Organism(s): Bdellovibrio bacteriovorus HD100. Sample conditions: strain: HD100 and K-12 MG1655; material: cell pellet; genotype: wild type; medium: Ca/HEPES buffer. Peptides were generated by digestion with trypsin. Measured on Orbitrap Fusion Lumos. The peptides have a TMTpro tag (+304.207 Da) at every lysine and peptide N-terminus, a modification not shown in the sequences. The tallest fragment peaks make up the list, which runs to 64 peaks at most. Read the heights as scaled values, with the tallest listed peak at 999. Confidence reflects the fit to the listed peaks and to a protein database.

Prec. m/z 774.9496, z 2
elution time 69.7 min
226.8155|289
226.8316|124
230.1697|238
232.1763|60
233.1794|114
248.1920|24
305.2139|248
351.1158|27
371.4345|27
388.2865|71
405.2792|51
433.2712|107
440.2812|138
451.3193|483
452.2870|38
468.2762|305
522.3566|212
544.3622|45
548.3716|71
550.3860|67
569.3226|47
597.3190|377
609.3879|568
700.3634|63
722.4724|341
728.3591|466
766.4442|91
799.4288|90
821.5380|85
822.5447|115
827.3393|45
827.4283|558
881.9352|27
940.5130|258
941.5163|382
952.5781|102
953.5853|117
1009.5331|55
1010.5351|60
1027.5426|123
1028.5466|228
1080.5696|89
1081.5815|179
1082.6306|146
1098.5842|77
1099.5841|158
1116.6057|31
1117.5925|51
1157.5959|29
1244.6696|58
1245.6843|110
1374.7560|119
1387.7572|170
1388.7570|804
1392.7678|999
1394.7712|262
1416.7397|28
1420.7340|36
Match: YEMVLSAK
Probability correct: 99%
PTMs: only the fixed ones
Chemical formula: C58[13C]14H119N11[15N]4O19S
Precursor error: -2.1 ppm
Matched intensity: 47%
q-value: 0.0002
Protein match: Uncharacterized protein (Bd3355, Q6MI24)
Residues: 595-602
Residues whose order the peaks leave open: none
Peak assignments:
226.8155|289 = n/a
226.8316|124 = n/a
230.1697|238 = n/a
232.1763|60 = n/a
233.1794|114 = n/a
248.1920|24 = n/a
305.2139|248 = intact tag
351.1158|27 = n/a
371.4345|27 = n/a
388.2865|71 = n/a
405.2792|51 = n/a
433.2712|107 = n/a
440.2812|138 = a1
451.3193|483 = y1
452.2870|38 = n/a
468.2762|305 = b1
522.3566|212 = y2
544.3622|45 = n/a
548.3716|71 = n/a
550.3860|67 = n/a
569.3226|47 = a2
597.3190|377 = b2
609.3879|568 = y3
700.3634|63 = a3
722.4724|341 = y4
728.3591|466 = b3
766.4442|91 = n/a
799.4288|90 = a4
821.5380|85 = y5
822.5447|115 = n/a
827.3393|45 = n/a
827.4283|558 = b4
881.9352|27 = n/a
940.5130|258 = b5
941.5163|382 = n/a
952.5781|102 = y6
953.5853|117 = y6 iso1
1009.5331|55 = b6-H2O
1010.5351|60 = b6-H2O iso1
1027.5426|123 = b6
1028.5466|228 = n/a
1080.5696|89 = b7-H2O
1081.5815|179 = n/a
1082.6306|146 = n/a
1098.5842|77 = b7
1099.5841|158 = n/a
1116.6057|31 = n/a
1117.5925|51 = n/a
1157.5959|29 = n/a
1244.6696|58 = n/a
1245.6843|110 = n/a
1374.7560|119 = n/a
1387.7572|170 = n/a
1388.7570|804 = n/a
1392.7678|999 = n/a
1394.7712|262 = n/a
1416.7397|28 = n/a
1420.7340|36 = n/a